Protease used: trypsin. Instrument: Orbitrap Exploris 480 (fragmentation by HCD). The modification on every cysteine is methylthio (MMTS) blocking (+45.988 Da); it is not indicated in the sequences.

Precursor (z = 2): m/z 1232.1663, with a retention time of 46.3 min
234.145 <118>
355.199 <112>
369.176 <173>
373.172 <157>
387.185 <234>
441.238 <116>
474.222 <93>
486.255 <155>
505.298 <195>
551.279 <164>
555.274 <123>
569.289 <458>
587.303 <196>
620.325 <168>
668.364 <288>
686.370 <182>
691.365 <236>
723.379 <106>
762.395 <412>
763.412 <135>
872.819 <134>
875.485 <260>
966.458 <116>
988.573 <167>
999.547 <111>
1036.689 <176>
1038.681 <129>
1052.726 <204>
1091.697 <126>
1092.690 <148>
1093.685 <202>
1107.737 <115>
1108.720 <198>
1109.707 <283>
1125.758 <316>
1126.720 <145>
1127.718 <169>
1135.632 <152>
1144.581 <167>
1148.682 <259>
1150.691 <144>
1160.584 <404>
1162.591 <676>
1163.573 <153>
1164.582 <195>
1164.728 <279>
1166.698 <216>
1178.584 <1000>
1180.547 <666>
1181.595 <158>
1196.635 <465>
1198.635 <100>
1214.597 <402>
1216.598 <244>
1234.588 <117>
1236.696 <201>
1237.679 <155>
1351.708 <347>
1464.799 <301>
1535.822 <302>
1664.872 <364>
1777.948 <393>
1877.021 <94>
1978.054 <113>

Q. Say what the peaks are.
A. [(234.15, "y2"), (369.18, "b4-H2O"), (373.17, "internal-GSEV"), (387.19, "b4"), (486.26, "b5"), (505.30, "y5"), (569.29, "b6-H2O"), (587.30, "b6"), (620.33, "y6"), (668.36, "b7-H2O"), (686.37, "b7"), (691.37, "y7"), (762.40, "y8"), (875.49, "y9"), (988.57, "y10"), (999.55, "b10"), (1135.63, "y11"), (1236.70, "y12"), (1351.71, "y13"), (1464.80, "y14"), (1535.82, "y15"), (1664.87, "y16"), (1777.95, "y17"), (1877.02, "y18"), (1978.05, "y19")]

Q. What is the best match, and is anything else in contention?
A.
1. LGSEVTVLEALDTFLLAADTAVSK [99%]

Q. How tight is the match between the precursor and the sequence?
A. The error is +1.0 ppm relative to the theoretical m/z of 1232.1651.